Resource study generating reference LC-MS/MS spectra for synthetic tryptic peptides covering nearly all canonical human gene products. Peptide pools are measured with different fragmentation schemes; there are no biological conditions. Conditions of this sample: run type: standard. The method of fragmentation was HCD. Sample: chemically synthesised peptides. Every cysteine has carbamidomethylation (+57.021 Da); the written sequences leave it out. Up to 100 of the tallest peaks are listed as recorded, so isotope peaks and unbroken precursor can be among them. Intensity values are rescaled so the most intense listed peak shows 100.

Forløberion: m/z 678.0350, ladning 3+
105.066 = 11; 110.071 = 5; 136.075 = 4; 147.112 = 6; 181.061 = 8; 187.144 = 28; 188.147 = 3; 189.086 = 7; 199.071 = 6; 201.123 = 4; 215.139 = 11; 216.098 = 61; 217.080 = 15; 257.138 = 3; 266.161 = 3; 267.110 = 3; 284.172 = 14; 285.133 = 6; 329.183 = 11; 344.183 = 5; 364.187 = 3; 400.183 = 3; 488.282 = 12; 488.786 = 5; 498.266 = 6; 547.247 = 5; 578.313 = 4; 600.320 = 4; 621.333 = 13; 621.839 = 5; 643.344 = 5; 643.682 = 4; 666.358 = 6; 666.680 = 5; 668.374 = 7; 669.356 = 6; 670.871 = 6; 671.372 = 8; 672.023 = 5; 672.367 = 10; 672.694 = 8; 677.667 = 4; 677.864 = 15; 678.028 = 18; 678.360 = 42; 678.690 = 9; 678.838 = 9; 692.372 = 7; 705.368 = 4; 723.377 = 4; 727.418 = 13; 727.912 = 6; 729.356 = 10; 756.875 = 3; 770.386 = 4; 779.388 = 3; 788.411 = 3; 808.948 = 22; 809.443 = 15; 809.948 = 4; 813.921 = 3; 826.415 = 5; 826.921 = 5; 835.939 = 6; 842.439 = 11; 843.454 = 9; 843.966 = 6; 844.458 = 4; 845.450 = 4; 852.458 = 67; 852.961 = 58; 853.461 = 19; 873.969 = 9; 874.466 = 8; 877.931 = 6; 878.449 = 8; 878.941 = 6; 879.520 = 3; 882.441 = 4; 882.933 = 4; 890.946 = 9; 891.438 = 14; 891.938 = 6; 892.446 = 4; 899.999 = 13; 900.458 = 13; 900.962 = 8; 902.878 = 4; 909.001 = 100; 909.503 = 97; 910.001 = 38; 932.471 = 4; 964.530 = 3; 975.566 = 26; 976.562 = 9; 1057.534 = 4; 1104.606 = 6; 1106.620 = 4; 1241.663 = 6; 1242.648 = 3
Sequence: SQLSYLVHEPPLAVVDHK
Probability correct: 0.99
Close rivals: none
PTMs: none
Elemental formula: C93H146N24O27
Error: +2.1 ppm
Explained intensity: 62%
Precursor neutral mass: 2031.083 Da
Assignments:
m/z 147.112: y1+
m/z 284.172: y2+
m/z 498.266: y4+
m/z 668.374: y6+
m/z 975.566: y9+
m/z 488.282: y9++
m/z 1104.606: y10+
m/z 1241.663: y11+
m/z 621.333: y11++
m/z 670.871: y12++
m/z 727.418: y13++
m/z 808.948: y14++
m/z 852.458: y15++
m/z 909.001: y16++
m/z 216.098: b2+
m/z 329.183: b3+
m/z 692.372: b6+
m/z 1057.534: b9+
m/z 266.161: y2-H2O+
m/z 843.454: y15-H2O++
m/z 899.999: y16-H2O++
m/z 964.530: y17-NH3++
m/z 199.071: b2-NH3+
m/z 672.023: precursor-H2O+++
m/z 672.367: precursor-NH3+++
m/z 201.123: int(LS)
m/z 267.110: int(HE)
m/z 364.187: int(LSY)
m/z 110.071: immonium H
m/z 136.075: immonium Y
m/z 488.786: y9++ isotope
m/z 621.839: y11++ isotope
m/z 671.372: y12++ isotope
m/z 809.443: y14++ isotope
m/z 809.948: y14++ 2nd isotope
m/z 852.961: y15++ isotope
m/z 853.461: y15++ 2nd isotope
m/z 909.503: y16++ isotope
m/z 910.001: y16++ 2nd isotope
m/z 976.562: y9+ isotope